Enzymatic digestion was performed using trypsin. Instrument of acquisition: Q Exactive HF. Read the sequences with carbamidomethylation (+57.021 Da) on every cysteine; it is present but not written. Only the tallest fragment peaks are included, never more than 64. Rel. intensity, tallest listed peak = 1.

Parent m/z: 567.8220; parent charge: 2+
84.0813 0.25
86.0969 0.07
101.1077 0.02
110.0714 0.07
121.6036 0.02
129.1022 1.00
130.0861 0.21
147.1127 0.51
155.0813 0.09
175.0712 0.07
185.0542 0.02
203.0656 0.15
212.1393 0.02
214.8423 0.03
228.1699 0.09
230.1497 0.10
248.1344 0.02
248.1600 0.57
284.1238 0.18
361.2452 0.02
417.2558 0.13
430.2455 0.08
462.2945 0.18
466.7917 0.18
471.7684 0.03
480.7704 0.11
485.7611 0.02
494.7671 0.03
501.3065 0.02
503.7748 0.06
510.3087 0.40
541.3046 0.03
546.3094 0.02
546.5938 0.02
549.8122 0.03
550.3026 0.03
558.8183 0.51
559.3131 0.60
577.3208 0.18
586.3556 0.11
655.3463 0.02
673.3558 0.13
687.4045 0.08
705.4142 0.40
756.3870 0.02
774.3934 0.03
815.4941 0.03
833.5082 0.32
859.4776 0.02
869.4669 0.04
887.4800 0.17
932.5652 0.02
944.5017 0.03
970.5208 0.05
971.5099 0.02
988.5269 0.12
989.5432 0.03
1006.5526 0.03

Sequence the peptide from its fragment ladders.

Charge 2+ and m/z 567.8220 put the neutral mass of the precursor at 1133.629 Da.

From a start of water plus a proton (19.018), the y ions read from the C-terminal end:
y1 147.1127: +128.0949 = K
y2 248.1600: +101.0473 = T
y3 361.2452: +113.0852 = L/I
y4 462.2945: +101.0493 = T
y5 577.3208: +115.0263 = D
y6 705.4142: +128.0934 = K
y7 833.5082: +128.0940 = K
y8 932.5652: +99.0570 = V
Intact peptide (MH+) less the final y ion: 202.07 = a gap consistent with A + M, or D + S

b ladder as read from the N-terminus, with a proton (1.007) as the base:
b2 203.0656: +202.0583 = a gap consistent with A + M, or D + S
b? 673.3558: +470.2902 = a gap, not read here
b? 774.3934: +101.0376 = T
b? 887.4800: +113.0866 = L/I
b? 988.5269: +101.0469 = T
Delta (MH+ - H2O - last b): 128.10 = K

The steps fix (202.0583 Da)VKKDTLTK, where a mass stands for residues that they leave open. L = Leu or Ile.

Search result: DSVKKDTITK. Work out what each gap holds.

Gap 202.0583 -> DS (202.059)
Total: 1133.629 Da calculated, 1133.629 Da from the precursor.

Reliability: 0.99
Assignments: y1+ at 147.1127; y2+ at 248.1600; y3+ at 361.2452; y4+ at 462.2945; y5+ at 577.3208; y6+ at 705.4142; y7+ at 833.5082; y7++ at 417.2558; y8+ at 932.5652; y8++ at 466.7917; y9++ at 510.3087; b2+ at 203.0656; b6+ at 673.3558; b7+ at 774.3934; b8+ at 887.4800; b9+ at 988.5269; b9++ at 494.7671; y1-H2O+ at 129.1022; y1-NH3+ at 130.0861; y2-H2O+ at 230.1497; y6-H2O+ at 687.4045; y7-H2O+ at 815.4941; y9-H2O++ at 501.3065; b2-H2O+ at 185.0542; b3-H2O+ at 284.1238; b5-NH3+ at 541.3046; b6-H2O+ at 655.3463; b7-H2O+ at 756.3870; b8-H2O+ at 869.4669; b9-H2O+ at 970.5208; b9-NH3+ at 971.5099; b9-H2O++ at 485.7611; a2+ at 175.0712; prec-H2O++ at 558.8183; prec-NH3++ at 559.3131; internal-VK at 228.1699; immonium K-NH3 at 84.0813; immonium L/I at 86.0969; immonium K at 101.1077